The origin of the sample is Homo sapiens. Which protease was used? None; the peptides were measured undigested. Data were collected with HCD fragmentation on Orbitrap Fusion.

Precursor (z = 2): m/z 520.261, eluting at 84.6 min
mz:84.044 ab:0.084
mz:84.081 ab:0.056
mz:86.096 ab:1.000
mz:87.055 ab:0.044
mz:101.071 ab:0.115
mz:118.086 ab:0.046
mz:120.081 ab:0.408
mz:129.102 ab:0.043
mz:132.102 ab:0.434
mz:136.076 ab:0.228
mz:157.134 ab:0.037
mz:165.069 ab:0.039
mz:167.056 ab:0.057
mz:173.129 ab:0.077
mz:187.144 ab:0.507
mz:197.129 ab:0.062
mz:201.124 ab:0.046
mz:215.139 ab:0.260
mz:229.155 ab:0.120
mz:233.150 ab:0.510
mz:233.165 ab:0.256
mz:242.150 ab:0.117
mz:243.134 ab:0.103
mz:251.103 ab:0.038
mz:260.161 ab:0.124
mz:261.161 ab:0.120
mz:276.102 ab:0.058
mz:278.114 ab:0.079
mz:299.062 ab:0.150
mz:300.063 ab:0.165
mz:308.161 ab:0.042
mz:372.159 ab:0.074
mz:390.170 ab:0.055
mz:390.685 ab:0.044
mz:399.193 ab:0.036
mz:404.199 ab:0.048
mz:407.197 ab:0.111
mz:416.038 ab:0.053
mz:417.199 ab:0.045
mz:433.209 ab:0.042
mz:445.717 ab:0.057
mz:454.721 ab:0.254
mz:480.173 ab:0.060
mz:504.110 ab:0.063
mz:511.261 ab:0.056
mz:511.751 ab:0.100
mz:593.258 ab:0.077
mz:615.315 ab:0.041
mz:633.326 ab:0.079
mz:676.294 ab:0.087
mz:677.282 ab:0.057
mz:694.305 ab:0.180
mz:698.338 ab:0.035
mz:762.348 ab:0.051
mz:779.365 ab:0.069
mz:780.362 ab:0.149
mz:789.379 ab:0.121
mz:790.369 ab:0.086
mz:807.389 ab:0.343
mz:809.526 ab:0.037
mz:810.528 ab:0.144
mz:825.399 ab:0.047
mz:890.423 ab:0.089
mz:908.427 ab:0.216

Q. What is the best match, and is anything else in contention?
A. FLGDSIM[+15.9949]QL
Est. probability: 99%

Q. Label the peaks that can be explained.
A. {"imm L/I": 86.096, "y1": 132.102, "imm F": 120.081, "a2": 233.165, "b8": 908.427, "b7": 780.362, "y2": 260.161, "b2": 261.161, "y2-H2O": 242.150, "imm Q": 101.071, "y3": 407.197, "y2-NH3": 243.134, "precursor-NH3++": 511.751, "imm Q-NH3": 84.044, "b6": 633.326, "SI-CO internal": 173.129, "y7": 779.365, "M[+15.9949]Q internal": 276.102, "precursor-H2O++": 511.261, "y3-NH3": 390.170, "b7-H2O": 762.348, "SI internal": 201.124, "b4": 433.209, "b6-H2O": 615.315}

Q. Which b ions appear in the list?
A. b2, b4, b6, b7 and b8.

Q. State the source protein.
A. Ribonuclease 3 (DROSHA, Q9NRR4), residues 1148 to 1156.

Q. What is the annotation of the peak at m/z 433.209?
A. The peak at m/z 433.209 is assigned to b4, which represents the first 4 residues (FLGD), charge 1+.

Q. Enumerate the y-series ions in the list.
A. y1, y2, y3 and y7.